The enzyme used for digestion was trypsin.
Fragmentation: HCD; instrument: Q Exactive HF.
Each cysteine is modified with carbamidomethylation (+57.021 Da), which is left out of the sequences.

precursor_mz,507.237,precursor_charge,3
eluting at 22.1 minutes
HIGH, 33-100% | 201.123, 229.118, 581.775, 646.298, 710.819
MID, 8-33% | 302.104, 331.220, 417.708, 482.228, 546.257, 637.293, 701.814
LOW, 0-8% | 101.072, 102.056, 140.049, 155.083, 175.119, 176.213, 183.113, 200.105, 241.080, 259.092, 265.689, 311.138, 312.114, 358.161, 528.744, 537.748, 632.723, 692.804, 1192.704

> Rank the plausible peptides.
VEEAQESSEAERR (confidence 0.99)

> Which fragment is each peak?
175.119 [y1] | 331.220 [y2] | 417.708 [y7^2+] | 482.228 [y8^2+] | 546.257 [y9^2+] | 581.775 [y10^2+] | 646.298 [y11^2+] | 710.819 [y12^2+] | 229.118 [b2] | 358.161 [b3] | 537.748 [y9-NH3^2+] | 637.293 [y11-H2O^2+] | 701.814 [y12-H2O^2+] | 201.123 [a2] | 200.105 [internal-AQ] | 241.080 [internal-EE-H2O] | 259.092 [internal-EE] | 101.072 [immonium Q] | 102.056 [immonium E]

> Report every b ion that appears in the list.
b2 and b3.